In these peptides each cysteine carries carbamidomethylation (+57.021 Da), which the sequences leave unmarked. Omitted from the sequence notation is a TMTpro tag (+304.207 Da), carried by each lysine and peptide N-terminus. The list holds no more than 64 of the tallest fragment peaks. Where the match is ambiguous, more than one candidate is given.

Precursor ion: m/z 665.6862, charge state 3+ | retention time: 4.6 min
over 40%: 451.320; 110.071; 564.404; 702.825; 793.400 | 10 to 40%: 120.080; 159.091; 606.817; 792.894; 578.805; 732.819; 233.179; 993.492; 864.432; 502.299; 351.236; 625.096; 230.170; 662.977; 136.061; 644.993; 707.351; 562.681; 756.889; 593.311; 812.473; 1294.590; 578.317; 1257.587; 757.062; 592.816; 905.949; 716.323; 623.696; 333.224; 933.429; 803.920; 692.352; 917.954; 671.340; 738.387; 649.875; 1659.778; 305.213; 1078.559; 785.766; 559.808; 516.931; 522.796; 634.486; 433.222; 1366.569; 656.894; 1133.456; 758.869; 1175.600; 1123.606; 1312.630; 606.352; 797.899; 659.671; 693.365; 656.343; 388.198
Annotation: 451.320 = y1 +K, 564.404 = y2 +L, 351.236 = y3 2+ +H, 578.317 = b3 +TGD, 692.352 = b4 +N, 793.400 = b5 +T, 864.432 = b6 +A, 993.492 = b7 +E, 1294.590 = b9 +WD, 716.323 = b10 2+ +H, 592.816 = y7-H2O 2+, 593.311 = y7-NH3 2+, 110.071 = Imm-H, 159.091 = Imm-W, 305.213 = whole tag
Ranked matches:
1. TGDNTAEWDHLK [0.99]
Modifications: only the fixed ones
Share of listed intensity explained: 37%
Bonds covered: 8 of 11
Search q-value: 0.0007
From protein: Neutral alpha-glucosidase AB (GANAB, Q14697)
Protein positions: 616-627
Protein's organism: Homo sapiens
Stretches of unproven order: T1-D3, W8-D9

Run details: The sample analysed here came from Homo sapiens. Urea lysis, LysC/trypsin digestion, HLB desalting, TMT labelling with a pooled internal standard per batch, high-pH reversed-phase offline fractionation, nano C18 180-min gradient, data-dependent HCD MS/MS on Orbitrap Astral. Recorded for this sample: run type: fraction series; material: spinal cord tissue; extract: high-pH reversed-phase peptide fraction; fraction: 62. Cleavage enzyme: trypsin. MS2 spectra: HCD, acquired on Orbitrap Astral.